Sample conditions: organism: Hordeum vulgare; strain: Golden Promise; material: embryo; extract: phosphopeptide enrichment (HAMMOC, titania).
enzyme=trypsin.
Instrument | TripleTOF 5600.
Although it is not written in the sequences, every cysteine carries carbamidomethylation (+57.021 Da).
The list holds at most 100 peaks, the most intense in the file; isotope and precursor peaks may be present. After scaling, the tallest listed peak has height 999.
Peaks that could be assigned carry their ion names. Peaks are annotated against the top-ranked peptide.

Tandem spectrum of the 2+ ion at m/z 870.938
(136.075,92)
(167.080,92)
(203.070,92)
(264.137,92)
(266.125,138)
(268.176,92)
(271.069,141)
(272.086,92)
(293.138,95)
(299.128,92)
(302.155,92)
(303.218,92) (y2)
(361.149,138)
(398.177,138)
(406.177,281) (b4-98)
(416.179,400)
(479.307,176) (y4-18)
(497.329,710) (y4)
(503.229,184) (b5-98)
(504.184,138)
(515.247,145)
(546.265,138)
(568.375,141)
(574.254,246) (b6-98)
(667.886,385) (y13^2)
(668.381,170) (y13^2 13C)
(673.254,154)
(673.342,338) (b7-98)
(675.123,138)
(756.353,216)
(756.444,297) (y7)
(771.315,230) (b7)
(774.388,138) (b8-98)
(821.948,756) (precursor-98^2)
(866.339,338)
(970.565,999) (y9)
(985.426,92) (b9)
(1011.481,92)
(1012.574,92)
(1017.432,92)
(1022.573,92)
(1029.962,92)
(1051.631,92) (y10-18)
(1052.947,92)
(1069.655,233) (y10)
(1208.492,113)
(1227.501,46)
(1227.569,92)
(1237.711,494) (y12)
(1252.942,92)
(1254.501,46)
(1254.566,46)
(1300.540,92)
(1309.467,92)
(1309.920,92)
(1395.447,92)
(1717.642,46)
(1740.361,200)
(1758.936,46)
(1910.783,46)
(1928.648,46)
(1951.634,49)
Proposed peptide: [Gln->pyro-Glu]-QQS[Phospho]PPAVTLSTAPPRK [99%]
Mods: cyclisation to pyroglutamate on the N-terminus and phosphorylation on S3; Matched intensity: 54%; Backbone bonds with an ion: 7 of 15; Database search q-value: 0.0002; Measured neutral mass: 1739.861 Da; Stretches of unproven order: Q1-S3, P5-A6, T8-L9, S10-A12, R15-K16